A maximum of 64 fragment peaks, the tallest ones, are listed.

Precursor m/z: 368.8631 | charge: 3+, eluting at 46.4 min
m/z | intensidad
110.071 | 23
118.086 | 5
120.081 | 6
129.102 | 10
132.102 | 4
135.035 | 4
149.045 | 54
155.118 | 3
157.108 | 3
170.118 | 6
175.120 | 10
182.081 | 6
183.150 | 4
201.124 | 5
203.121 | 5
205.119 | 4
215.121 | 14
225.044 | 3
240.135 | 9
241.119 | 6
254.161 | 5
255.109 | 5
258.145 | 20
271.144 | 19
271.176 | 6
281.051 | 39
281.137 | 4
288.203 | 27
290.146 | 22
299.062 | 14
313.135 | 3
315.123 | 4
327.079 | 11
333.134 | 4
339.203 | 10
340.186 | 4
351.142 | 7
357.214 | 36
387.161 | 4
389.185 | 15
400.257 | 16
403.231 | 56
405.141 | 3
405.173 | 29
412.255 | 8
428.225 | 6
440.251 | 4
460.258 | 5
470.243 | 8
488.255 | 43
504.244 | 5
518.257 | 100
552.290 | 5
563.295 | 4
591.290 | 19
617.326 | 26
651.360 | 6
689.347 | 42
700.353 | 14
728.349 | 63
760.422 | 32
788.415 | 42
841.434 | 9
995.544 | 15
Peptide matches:
* KEVMVDDRL (0.99)
Share of listed intensity explained: 36% | Backbone bonds with an ion: 7 of 8 | Protein match: Ras-related protein Rab-7a (RAB7A, P51149) | Residues: 48-56 | Protein's organism: Homo sapiens | Neutral mass: 1103.567 Da | Stretches of unproven order: K1-E2
Peak assignments:
132.102 y_1
240.135 b_2-H2O
241.119 b_2-NH3
258.145 b_2
271.176 y_2-NH3
288.203 y_2
339.203 b_3-H2O
340.186 b_3-NH3
357.214 b_3
387.161 internal DDR
403.231 y_3
460.258 a_4
470.243 b_4-H2O
488.255 b_4
518.257 y_4
617.326 y_5

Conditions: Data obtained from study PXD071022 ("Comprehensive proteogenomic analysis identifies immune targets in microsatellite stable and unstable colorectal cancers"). Organism(s): Homo sapiens. Experimental condition: material: primary tumor tissue (colon); clinical group: colorectal adenocarcinoma; extract: HLA class I peptides (W6/32 immunoprecipitation). Undigested sample; no protease applied. The peptides were measured on Orbitrap Ascend.